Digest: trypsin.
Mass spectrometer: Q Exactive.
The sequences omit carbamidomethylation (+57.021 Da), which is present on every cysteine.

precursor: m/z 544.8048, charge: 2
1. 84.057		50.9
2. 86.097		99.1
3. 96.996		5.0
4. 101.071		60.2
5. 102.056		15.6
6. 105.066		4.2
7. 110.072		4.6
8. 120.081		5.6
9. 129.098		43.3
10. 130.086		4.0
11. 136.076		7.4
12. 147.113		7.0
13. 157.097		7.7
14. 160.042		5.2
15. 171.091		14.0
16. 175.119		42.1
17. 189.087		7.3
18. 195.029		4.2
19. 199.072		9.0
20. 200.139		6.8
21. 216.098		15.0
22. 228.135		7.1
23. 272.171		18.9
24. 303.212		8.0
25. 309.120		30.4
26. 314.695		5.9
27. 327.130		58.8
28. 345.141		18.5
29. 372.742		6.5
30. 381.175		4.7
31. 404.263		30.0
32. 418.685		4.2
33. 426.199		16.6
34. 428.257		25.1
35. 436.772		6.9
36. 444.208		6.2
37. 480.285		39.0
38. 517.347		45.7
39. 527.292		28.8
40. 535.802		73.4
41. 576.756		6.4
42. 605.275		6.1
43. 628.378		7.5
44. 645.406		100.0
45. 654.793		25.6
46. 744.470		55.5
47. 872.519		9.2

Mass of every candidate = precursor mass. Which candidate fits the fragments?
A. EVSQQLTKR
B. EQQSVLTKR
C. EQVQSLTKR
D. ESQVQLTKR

ESQVQLTKR, listed as D. Matched b and y ions per candidate: 7 for A, 5 for B, 5 for C and 12 for D.

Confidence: near certain, 99%
Explained peaks:
mz,ion
645.406,y5
86.097,Imm-L/I
535.802,precursor-H2O²⁺
101.071,Imm-Q
327.130,b3-H2O
744.470,y6
517.347,y4
175.119,y1
480.285,y8²⁺
404.263,y3
428.257,y7-NH3²⁺
345.141,b3
426.199,b4-H2O
102.056,a1
216.098,SQ internal
872.519,y7
199.072,b2-H2O
303.212,y2
628.378,y5-NH3
189.087,a2
228.135,QV internal
436.772,y7²⁺
200.139,QV-CO internal
372.742,y6²⁺
444.208,b4
314.695,y5-NH3²⁺